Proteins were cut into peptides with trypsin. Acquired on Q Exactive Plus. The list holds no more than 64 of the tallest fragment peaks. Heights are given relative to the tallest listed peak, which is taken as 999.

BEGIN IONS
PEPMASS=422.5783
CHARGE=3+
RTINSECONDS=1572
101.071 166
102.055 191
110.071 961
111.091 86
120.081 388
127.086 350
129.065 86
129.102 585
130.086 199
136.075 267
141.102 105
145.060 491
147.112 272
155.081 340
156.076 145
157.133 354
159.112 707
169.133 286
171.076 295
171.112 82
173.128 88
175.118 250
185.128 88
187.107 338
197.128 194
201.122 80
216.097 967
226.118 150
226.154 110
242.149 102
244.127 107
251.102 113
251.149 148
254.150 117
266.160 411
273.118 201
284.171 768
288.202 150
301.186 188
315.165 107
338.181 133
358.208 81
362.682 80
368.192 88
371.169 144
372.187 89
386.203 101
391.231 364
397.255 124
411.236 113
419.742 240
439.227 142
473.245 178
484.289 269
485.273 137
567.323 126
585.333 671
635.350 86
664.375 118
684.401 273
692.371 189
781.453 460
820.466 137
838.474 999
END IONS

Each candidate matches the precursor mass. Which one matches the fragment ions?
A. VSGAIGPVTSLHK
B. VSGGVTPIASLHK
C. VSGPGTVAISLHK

Choice A (VSGAIGPVTSLHK). How many b and y ions does each candidate match? 14 for A, 6 for B and 6 for C.

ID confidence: 99%
Peak labels:
- 147.112: y1
- 284.171: y2
- 397.255: y3
- 484.289: y4
- 585.333: y5
- 684.401: y6
- 781.453: y7
- 391.231: y7^2
- 838.474: y8
- 419.742: y8^2
- 187.107: b2
- 244.127: b3
- 315.165: b4
- 485.273: b6
- 129.102: y1-H2O
- 130.086: y1-NH3
- 266.160: y2-H2O
- 567.323: y5-H2O
- 820.466: y8-H2O
- 226.118: b3-H2O
- 159.112: a2
- 101.071: internal GA-CO
- 127.086: internal GP-CO
- 129.065: internal GA
- 145.060: internal SG
- 155.081: internal GP
- 157.133: internal AI-CO
- 169.133: internal PV-CO
- 171.112: internal IG
- 173.128: internal VT-CO
- 185.128: internal AI
- 197.128: internal PV
- 201.122: internal VT
- 216.097: internal SGA
- 242.149: internal GAI
- 251.149: internal LH
- 254.150: internal GPV
- 338.181: internal SLH
- 439.227: internal TSLH
- 635.350: internal PVTSLH
- 110.071: immonium H